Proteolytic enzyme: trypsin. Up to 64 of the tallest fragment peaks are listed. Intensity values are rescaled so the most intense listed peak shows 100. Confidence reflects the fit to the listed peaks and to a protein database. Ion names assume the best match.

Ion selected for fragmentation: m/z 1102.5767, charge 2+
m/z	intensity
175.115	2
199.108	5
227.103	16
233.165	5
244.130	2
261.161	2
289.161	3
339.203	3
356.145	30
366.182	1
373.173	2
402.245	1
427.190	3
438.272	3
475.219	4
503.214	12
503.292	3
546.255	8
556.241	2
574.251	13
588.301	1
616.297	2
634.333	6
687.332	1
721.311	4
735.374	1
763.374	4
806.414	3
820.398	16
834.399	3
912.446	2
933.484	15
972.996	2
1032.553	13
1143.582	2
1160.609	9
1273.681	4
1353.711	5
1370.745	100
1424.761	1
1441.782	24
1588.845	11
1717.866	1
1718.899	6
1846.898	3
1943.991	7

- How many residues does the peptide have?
  Residues: 19.

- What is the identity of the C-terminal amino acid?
  Arginine [R].

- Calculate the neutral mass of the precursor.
  Applying (m/z − 1.00728) × 2 yields 2203.139 Da.

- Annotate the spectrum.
  y2 at 289.161; y3 at 402.245; y4 at 503.292; y5 at 634.333; y7 at 820.398; y8 at 933.484; y9 at 1032.553; y10 at 1160.609; y11 at 1273.681; y12 at 1370.745; y14 at 1588.845; y17 at 1943.991; b2 at 261.161; b5 at 616.297; b6 at 763.374; b7 at 834.399; b13 at 1441.782; y10-NH3 at 1143.582; y12-NH3 at 1353.711; b13-NH3 at 1424.761; a2 at 233.165; a5 at 588.301; a6 at 735.374; internal PE-CO at 199.108; internal PE at 227.103; internal PLQ at 339.203; internal PEE at 356.145; internal PLQV at 438.272; internal EMTL at 475.219; internal PEEF at 503.214; internal PEEFA at 574.251

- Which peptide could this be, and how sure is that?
  1. FLPEEFAPLQVLGEMTLNR - 99%

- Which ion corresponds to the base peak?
  The peak at m/z 1370.745 is y12: the last 12 residues (PLQVLGEMTLNR), charge 1+.

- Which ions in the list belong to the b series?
  b2, b5, b6, b7 and b13.

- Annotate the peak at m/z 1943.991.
  m/z 1943.991 is due to y17, that is, the last 17 residues (PEEFAPLQVLGEMTLNR), charge 1+.

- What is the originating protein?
  Catalase (SMACR_06468, A0A8S8ZN54), residues 333 to 351.